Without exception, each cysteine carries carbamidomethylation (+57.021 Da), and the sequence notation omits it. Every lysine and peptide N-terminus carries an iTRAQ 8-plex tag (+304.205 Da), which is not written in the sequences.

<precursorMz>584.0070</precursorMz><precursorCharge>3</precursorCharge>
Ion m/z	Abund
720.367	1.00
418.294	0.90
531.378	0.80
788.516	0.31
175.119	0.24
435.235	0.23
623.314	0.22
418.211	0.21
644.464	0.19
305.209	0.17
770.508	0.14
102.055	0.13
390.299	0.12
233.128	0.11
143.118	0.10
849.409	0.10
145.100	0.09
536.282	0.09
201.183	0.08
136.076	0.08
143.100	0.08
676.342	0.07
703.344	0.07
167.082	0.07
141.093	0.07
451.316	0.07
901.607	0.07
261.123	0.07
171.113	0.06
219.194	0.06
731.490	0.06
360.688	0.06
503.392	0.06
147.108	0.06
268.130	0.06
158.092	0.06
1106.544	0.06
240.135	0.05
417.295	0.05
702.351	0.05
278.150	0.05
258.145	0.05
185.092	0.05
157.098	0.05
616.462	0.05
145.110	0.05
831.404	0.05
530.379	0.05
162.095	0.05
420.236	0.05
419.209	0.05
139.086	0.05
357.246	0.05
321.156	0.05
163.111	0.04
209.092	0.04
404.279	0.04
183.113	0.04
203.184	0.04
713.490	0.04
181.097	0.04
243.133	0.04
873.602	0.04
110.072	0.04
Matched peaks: y1 +R (175.12), y3 +PY (435.24), y4 +T (536.28), y5 +S (623.31), y6 +P (720.37), y6^2 (360.69), y7 +E (849.41), y10 +SGL (1106.54), b1 +I (418.29), b2 +L (531.38), b3 +I (644.46), b4 +S (731.49), b5 +G (788.52), b6 +L (901.61), y1-17 (158.09), y2-17 (321.16), y3-17 (418.21), y6-18 (702.35), y6-17 (703.34), y7-18 (831.40), b4-18 (713.49), b5-18 (770.51), a1 (390.30), a2 (503.39), a3 (616.46), a6 (873.60), int(GL-28) (143.12), int(PS-28) (157.10), int(PS-18) (167.08), int(GL) (171.11), int(PS) (185.09), int(PY-28) (233.13), int(ISG-18) (240.14), int(LE) (243.13), int(ISG) (258.15), int(PY) (261.12), Imm-E (102.06), Imm-Y (136.08)
Sequences that fit:
- ILISGLEPSTPYR (0.99)
Calculated mass: 1748.9979 Da
Neutral mass: 1748.999 Da

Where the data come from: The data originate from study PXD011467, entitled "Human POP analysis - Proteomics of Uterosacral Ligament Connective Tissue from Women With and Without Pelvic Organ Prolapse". Biological source: Homo sapiens. Conditions of this sample: material: uterosacral ligament connective tissue. Digested with trypsin. MS used: Q Exactive.